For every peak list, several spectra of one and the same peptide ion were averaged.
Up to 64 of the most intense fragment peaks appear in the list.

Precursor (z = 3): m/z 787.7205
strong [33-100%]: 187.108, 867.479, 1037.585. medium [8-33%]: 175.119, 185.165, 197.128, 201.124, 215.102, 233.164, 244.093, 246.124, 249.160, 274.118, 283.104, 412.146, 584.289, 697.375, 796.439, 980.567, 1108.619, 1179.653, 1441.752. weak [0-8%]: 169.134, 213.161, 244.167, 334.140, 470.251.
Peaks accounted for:
187.108	a2
867.479	y8
1037.585	y10
215.102	b2
1108.619	y11
697.375	y6
175.119	y1
796.439	y7
584.289	y5
1441.752	y14
1179.653	y12
980.567	y9
244.093	int. NE
185.165	int. VL-CO
470.251	y4
334.140	int. DFA
213.161	int. VL
Candidate peptides:
1. DVEGNEYIDFAAGIAVLNTGHR (0.99)
Elemental formula: C103H157N29O35
Calculated mass: 2360.1397 Da
Explained intensity: 79%
Bond coverage: 12 of 21
Protein: 4-aminobutyrate aminotransferase PuuE (puuE, P50457)
Species: Escherichia coli
Stretches of unproven order: D1-V2, E3-I8, D9-F10, T19-H21

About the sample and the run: The sample was obtained from Escherichia coli. Ions fragmented via HCD.